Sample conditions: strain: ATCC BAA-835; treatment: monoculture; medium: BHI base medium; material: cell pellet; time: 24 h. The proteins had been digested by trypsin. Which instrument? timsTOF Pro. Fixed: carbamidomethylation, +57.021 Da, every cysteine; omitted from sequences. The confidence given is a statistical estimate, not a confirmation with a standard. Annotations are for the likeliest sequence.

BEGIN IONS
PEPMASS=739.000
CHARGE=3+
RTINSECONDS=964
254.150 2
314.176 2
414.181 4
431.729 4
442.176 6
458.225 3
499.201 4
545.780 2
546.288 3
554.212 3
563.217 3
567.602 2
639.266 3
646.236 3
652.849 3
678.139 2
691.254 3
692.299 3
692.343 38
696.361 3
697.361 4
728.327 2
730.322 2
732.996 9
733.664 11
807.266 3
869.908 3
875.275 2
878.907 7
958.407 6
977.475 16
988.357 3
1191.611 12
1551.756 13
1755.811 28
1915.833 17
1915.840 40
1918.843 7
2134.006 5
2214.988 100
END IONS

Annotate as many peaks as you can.
| m/z | ion |
|---|---|
| 692.343 | y6 |
| 431.729 | y8^2+ |
| 977.475 | y9 |
| 545.780 | y10^2+ |
| 1191.611 | y11 |
| 652.849 | y12^2+ |
| 696.361 | y13^2+ |
| 1551.756 | y14 |
| 1755.811 | y16 |
| 1915.840 | y17 |
| 442.176 | b4-H2O |
| 499.201 | b5-H2O |
| 646.236 | b6-H2O |
| 732.996 | parent-H2O^3+ |
| 2214.988 | parent |

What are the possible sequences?
EGICGM(ox)CSLTIN(deam)GIPHGPER
Probability: 0.99

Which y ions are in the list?
y6, y8, y9, y10, y11, y12, y13, y14, y16 and y17.

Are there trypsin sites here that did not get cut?
None present.